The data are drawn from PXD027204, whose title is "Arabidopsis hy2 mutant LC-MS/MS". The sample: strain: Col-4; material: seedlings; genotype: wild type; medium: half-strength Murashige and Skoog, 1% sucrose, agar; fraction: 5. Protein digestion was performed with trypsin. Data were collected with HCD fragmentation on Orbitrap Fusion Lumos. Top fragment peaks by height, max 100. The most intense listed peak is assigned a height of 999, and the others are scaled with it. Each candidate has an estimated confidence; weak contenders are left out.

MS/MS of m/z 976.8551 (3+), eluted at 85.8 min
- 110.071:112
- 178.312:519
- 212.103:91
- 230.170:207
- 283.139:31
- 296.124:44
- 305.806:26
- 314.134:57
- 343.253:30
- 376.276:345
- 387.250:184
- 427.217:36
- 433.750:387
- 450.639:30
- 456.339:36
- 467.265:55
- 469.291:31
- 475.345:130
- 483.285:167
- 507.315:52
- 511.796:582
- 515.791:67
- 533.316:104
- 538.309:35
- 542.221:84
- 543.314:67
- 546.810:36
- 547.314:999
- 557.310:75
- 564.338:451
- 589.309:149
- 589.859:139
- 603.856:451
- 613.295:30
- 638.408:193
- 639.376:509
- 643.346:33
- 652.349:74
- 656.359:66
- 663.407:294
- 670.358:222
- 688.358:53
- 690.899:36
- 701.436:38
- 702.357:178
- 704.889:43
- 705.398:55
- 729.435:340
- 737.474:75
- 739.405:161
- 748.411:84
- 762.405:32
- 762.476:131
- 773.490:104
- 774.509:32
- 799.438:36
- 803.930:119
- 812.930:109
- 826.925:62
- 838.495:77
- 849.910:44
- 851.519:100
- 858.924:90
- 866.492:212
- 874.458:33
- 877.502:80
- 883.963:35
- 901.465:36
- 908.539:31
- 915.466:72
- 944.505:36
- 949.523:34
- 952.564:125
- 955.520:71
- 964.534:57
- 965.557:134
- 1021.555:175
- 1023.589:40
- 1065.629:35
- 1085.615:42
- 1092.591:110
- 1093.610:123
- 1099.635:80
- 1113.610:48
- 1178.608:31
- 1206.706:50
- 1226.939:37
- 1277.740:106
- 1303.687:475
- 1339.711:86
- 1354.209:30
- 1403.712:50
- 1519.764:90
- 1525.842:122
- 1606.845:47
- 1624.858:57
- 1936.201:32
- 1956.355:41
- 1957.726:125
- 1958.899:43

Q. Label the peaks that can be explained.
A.
* 230.170 = cleaved tag
* 376.276 = y1
* 387.250 = b3^2+
* 467.265 = b4^2+
* 475.345 = y2
* 515.791 = b5^2+
* 589.309 = b6^2+
* 638.408 = y3
* 702.357 = b8^2+
* 737.474 = y4
* 773.490 = b3
* 849.910 = b11-18^2+
* 851.519 = y5
* 858.924 = b11^2+
* 915.466 = b12^2+
* 952.564 = y6
* 955.520 = precursor-64^3+
* 1099.635 = y7
* 1113.610 = b6-64
* 1339.711 = b8-64
* 1403.712 = b8
* 1525.842 = y11

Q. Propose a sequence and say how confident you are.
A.
1. [TMT6plex]-AK[TMT6plex]DC[Carbamidomethyl]PM[Oxidation]PEPSELFTNVYVK[TMT6plex] (confident)
Probable second peptide in the scan: [TMT6plex]-LISGEHVGALAMSEPNAGSDVVGMK[TMT6plex] (3+, m/z 976.52): b2 456.339, y2 507.315, y3 564.338, y4 663.407, b5 729.435, y5 762.476, b6 866.492, y6 877.502, y7 964.534, b7 965.557, y8 1021.555, y9 1092.591, b10 1206.706, b11 1277.740, y11 1303.687, y13 1519.764, b14 1624.858